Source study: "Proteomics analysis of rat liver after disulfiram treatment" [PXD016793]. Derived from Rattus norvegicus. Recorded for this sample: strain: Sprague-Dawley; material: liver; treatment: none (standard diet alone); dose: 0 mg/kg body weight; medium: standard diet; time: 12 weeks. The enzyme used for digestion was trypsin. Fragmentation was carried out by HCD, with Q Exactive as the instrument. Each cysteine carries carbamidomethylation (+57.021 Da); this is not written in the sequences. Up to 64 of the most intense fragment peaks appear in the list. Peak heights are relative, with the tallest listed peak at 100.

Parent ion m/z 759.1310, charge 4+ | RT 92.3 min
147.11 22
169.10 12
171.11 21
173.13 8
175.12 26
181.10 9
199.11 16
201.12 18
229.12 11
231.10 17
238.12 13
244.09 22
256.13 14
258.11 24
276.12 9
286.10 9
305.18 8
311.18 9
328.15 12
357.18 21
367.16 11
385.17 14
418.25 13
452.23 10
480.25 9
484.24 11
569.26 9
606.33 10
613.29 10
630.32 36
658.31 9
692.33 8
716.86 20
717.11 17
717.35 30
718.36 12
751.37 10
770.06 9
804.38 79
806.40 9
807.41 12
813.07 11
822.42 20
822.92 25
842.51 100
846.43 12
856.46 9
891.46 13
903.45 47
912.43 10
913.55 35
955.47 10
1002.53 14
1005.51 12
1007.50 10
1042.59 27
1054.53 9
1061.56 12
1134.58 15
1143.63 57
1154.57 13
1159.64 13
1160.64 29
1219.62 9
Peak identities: b2 = 171.11; y1 = 175.12; int GPT-H2O = 238.12; int GPT = 256.13; int PTE = 328.15; int GPTE = 385.17; y3 = 418.25; y8++ = 452.23; b5-H2O = 480.25; int PAVSE = 484.24; y5-NH3 = 613.29; y5 = 630.32; y6 = 717.35; y22+++ = 770.06; y7 = 804.38; y23+++ = 813.07; y16++ = 822.42; y8 = 903.45; b9 = 912.43; y18++ = 955.47; y9 = 1002.53; b10-H2O = 1007.50; y20++ = 1061.56; y22++ = 1154.57
Potential peptides:
#1 IGPTEVEN(deam)ALVEHPAVSESAVVSSPDKDR (85%)
Mods: deamidation on N8; Chemical formula: C129H209N35O49; Theoretical neutral mass: 3032.4938 Da; Explained intensity: 39%; Observed mass: 3032.495 Da; Residues the ladder does not order: I1-G2, P3-V6, N8-A9, L10-V11, E12-H13, P14-A20, P25-D26, K27-D28